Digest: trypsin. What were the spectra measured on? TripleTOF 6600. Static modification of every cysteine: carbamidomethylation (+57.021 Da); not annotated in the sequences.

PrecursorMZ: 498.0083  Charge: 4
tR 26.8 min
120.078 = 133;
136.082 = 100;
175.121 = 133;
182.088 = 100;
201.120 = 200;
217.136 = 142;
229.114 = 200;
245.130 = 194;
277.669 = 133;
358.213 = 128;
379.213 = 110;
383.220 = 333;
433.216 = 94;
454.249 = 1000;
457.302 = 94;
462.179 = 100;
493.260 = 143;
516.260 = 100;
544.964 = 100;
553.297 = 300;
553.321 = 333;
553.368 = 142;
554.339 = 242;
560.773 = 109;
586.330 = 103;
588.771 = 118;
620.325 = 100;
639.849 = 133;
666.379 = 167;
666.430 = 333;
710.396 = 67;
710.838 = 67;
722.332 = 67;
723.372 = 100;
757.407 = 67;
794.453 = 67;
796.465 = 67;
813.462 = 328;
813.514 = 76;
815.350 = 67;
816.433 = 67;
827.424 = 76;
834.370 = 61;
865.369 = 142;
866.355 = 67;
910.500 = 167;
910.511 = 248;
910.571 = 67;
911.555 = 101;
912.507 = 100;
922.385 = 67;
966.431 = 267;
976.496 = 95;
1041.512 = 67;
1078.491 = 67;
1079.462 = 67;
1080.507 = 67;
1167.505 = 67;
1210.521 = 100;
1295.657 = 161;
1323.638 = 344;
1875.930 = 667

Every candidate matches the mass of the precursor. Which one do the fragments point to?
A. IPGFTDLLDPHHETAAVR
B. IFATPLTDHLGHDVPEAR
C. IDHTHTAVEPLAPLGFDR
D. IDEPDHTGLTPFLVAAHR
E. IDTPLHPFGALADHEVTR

The peptide is IDEPDHTGLTPFLVAAHR (D). Matched b and y ions stand at 2 for A, 2 for B, 2 for C, 12 for D and 2 for E.

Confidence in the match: confident, 99%
Fragment matches:
| m/z | ion |
|---|---|
| 175.12 | y1 |
| 383.22 | y3 |
| 454.25 | y4 |
| 553.32 | y5 |
| 813.46 | y7 |
| 910.51 | y8 |
| 710.40 | y13 2+ |
| 816.43 | y15 2+ |
| 1875.93 | y17 |
| 865.37 | b8 |
| 588.77 | b11 2+ |
| 1323.64 | b12 |
| 201.12 | a2 |
| 245.13 | internal PF |
| 358.21 | internal PFL |
| 120.08 | imm(F) |